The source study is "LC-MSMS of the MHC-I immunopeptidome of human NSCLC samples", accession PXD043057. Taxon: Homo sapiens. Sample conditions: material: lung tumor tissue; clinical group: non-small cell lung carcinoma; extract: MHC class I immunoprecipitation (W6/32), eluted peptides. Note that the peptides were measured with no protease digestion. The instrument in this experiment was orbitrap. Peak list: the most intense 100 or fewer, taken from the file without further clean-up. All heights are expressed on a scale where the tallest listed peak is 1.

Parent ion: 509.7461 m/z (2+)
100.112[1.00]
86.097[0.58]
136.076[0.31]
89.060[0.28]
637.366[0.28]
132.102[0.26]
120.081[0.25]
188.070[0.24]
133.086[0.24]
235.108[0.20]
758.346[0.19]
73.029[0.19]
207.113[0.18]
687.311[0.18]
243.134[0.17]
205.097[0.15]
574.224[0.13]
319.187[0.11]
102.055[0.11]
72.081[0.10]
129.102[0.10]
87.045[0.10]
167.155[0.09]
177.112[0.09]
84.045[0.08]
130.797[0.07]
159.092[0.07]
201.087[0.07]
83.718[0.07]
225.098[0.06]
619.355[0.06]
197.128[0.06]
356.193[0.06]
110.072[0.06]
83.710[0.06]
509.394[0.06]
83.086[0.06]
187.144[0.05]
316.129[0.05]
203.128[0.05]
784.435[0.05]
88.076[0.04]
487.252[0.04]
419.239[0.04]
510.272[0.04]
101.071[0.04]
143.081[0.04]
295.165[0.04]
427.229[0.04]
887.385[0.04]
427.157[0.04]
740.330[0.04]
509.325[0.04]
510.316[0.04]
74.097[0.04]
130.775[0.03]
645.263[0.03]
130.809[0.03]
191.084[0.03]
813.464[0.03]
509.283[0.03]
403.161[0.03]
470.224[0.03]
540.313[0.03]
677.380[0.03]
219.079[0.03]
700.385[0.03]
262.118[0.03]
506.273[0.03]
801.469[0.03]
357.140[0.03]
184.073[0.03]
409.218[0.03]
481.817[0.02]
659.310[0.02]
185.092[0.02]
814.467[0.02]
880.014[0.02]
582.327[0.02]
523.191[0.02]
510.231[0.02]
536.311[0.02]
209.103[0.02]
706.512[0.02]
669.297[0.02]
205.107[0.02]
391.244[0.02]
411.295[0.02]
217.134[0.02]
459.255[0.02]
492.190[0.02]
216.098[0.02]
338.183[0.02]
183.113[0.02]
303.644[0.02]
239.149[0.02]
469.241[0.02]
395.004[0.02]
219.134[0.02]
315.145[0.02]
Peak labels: 84.045 is immonium E-H2O; 86.097 is immonium L/I; 102.055 is immonium E; 110.072 is immonium H; 120.081 is immonium F; 132.102 is y(1); 225.098 is b(2); 243.134 is y(2)-H2O; 427.157 is b(4); 574.224 is b(5); 659.310 is a(6); 669.297 is b(6)-H2O; 687.311 is b(6); 740.330 is b(7)-H2O; 758.346 is b(7); 887.385 is b(8)
Likeliest peptide: SHSDFLAEL
ID confidence: 0.99
Modifications: none
Formula: C45H67N11O16
Calculated monoisotopic mass: 1017.4767 Da
Matched intensity: 27%
Backbone bonds with an ion: 6 of 8
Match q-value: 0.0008
Measured neutral mass: 1017.478 Da